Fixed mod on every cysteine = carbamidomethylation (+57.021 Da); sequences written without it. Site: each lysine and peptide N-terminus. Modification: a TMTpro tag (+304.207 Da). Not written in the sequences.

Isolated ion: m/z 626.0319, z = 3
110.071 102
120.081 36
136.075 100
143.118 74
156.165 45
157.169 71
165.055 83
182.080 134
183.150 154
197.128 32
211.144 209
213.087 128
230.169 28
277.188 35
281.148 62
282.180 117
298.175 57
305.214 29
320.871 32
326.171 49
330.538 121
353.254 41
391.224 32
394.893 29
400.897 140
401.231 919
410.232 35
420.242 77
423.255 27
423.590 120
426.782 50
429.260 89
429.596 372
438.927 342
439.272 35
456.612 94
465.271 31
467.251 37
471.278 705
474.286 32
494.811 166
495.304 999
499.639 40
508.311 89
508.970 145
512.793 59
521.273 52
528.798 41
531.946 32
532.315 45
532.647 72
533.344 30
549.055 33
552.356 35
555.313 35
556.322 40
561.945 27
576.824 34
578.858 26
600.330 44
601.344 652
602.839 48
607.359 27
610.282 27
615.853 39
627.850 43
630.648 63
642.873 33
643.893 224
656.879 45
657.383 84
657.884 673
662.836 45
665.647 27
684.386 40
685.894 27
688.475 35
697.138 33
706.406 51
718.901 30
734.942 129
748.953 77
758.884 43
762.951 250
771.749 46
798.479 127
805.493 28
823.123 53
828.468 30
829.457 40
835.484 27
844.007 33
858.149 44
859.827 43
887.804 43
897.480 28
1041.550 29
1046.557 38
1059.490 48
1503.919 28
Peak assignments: 182.080 -> y1 +Y, 281.148 -> y2 +V, 465.271 -> y4 +LA, 420.242 -> b1 +D, 426.782 -> b2²⁺ +K, 495.304 -> b3²⁺ +H, 601.344 -> b5²⁺ +PD, 657.884 -> b6²⁺ +L, 706.406 -> b7²⁺ +P, 762.951 -> b8²⁺ +L, 798.479 -> b9²⁺ +A, 282.180 -> PLA internal, 326.171 -> PDL internal, 110.071 -> immonium H, 136.075 -> immonium Y, 305.214 -> cleaved tag
Best match: DKHPDLPLAVY
Reliability: 99%
Not ruled out: none in contention
Molecular formula: C75[13C]14H140N16[15N]4O23
Monoisotopic mass: 1875.0751 Da
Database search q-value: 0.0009
Protein match: Delta-aminolevulinic acid dehydratase (ALAD, P13716)
Specificity: one end was not made by the enzyme

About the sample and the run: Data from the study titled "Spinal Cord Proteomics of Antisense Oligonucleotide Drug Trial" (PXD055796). Organism(s): Homo sapiens. Experimental condition: run type: fraction series; material: spinal cord tissue; extract: high-pH reversed-phase peptide fraction; fraction: 87. The enzyme used for digestion was trypsin. Spectra from Orbitrap Astral, fragmentation method HCD.